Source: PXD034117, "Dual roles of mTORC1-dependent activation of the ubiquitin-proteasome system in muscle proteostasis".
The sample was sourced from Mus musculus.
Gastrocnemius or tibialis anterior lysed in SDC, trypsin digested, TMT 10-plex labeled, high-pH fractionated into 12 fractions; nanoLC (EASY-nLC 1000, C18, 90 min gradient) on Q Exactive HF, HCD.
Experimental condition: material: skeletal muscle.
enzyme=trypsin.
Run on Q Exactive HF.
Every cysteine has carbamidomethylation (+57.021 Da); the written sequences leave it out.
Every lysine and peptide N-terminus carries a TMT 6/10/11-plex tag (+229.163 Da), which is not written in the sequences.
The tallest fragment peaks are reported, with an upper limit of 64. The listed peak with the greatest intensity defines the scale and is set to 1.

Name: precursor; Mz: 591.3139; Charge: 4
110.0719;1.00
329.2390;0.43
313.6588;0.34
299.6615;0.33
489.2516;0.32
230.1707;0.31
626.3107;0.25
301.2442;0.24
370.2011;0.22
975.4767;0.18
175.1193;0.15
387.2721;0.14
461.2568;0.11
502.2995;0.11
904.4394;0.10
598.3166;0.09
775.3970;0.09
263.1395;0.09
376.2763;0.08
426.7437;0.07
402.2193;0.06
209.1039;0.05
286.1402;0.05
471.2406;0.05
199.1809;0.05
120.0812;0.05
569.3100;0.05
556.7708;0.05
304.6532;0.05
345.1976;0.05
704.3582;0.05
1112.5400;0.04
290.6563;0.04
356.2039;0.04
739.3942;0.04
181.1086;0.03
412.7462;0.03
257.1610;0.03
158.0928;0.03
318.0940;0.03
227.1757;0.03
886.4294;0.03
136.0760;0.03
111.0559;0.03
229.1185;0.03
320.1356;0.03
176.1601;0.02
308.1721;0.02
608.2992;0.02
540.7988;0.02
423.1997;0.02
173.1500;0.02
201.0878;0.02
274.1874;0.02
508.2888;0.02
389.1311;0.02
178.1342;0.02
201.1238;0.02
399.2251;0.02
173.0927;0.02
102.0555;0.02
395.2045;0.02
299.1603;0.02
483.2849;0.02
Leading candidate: DGSHLIIDGLHAEASDDLVR
Confidence in the match: almost certain, 99%
Monoisotopic mass: 2361.2127 Da
Bond coverage: 18 of 19
Source protein: Mitochondrial intermediate peptidase (Mipep, A6H611)
Protein positions: 243-262
Organism: Mus musculus
Order not shown by the fragments: S15-D16
Peak identities:
ion	m/z
Imm-E	102.06
Imm-H	110.07
y1-NH3	158.09
internal-AE-CO	173.09
y1	175.12
internal-HA-CO	181.11
internal-LI-CO	199.18
internal-AE	201.09
internal-ID-CO	201.12
internal-HA	209.10
internal-LI	227.18
internal-ID	229.12
tag ion	230.17
y2-NH3	257.16
y2	274.19
internal-IDG	286.14
b4-H2O 2+	304.65
internal-GLH	308.17
b4 2+	313.66
internal-SDD	318.09
b1	345.20
b5 2+	370.20
y3	387.27
internal-ASDD	389.13
internal-GSHL	395.20
internal-IIDG	399.23
b2	402.22
internal-DGLH	423.20
b6 2+	426.74
a3	461.26
b3-H2O	471.24
b7 2+	483.28
b3	489.25
y4	502.30
b8 2+	540.80
y10 2+	556.77
b9 2+	569.31
a4	598.32
b4-H2O	608.30
b4	626.31
y6	704.36
b5	739.39
y7	775.40
y8-H2O	886.43
y8	904.44
y9	975.48
y10	1112.54